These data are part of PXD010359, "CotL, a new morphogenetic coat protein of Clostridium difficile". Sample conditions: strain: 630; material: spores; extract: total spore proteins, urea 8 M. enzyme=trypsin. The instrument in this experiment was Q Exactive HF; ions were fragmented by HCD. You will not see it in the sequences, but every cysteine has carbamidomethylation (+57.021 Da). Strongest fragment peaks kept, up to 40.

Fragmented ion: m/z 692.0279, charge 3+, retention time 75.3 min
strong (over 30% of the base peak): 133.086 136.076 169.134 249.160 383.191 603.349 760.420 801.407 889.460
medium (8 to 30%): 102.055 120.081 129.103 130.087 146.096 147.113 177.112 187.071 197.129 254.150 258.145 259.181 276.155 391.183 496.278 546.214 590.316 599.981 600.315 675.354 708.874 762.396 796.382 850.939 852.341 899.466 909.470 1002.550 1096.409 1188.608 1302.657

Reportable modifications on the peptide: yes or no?
No, none.

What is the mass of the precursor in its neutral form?
2073.062 Da, obtained as 3 × (m/z − 1.00728).

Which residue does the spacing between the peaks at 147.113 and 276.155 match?
With a residue mass of 129.043, glutamate (E) matches the gap of 129.042.

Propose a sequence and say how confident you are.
{"YIPVGEINGEIEGLAKDEK": "99%"}

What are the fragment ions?
ion	m/z
imm(E)	102.055
y1-H2O	129.103
y1-NH3	130.087
imm(Y)	136.076
y1	147.113
PV-CO internal	169.134
GE internal	187.071
PV internal	197.129
a2	249.160
PVG internal	254.150
y2-H2O	258.145
y2	276.155
PVGE internal	383.191
y3	391.183
PVGEI internal	496.278
y5	590.316
y17+++	599.981
y17+++ 13C	600.315
y7	760.420
y15++	801.407
y16++	850.939
y8	889.460
y17++	899.466
y9	1002.550
y11	1188.608
y12	1302.657